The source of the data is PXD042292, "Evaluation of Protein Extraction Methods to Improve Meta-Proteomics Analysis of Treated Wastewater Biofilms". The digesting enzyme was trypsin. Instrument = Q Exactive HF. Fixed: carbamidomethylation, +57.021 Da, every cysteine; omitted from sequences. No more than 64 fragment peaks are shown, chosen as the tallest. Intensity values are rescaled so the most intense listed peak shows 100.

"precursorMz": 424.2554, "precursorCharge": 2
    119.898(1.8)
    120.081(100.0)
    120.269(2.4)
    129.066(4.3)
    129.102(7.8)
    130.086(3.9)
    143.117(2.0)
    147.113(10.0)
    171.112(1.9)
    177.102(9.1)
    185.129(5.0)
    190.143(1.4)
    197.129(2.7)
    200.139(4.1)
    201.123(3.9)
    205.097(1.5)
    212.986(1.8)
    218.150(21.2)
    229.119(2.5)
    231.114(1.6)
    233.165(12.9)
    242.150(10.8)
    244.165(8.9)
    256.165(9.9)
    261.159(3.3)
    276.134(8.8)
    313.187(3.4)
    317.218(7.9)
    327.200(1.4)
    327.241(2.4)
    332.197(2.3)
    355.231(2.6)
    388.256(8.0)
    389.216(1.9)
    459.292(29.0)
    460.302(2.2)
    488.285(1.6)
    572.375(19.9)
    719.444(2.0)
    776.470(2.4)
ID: AGFLAAVAK
Match probability: 99%
Mods: none
Theoretical neutral mass: 846.4963 Da
Matched intensity: 91%
Source protein: Aconitate hydratase B (acnB, Q8X957)
Measured neutral mass: 846.496 Da
Stretches of unproven order: none
Identified fragments: imm. F 120.081 | b_2+ 129.066 | y_1-H2O+ 129.102 | y_1-NH3+ 130.086 | AV-CO internal 143.117 | y_1+ 147.113 | AV internal 171.112 | GF-CO internal 177.102 | LA internal 185.129 | y_2-H2O+ 200.139 | y_2-NH3+ 201.123 | GF internal 205.097 | y_2+ 218.150 | FL-CO internal 233.165 | AAV internal 242.150 | LAA internal 256.165 | FL internal 261.159 | b_3+ 276.134 | AAVA internal 313.187 | y_3+ 317.218 | FLA internal 332.197 | LAAV internal 355.231 | y_4+ 388.256 | b_4+ 389.216 | y_5+ 459.292 | y_6+ 572.375 | y_7+ 719.444 | y_8+ 776.470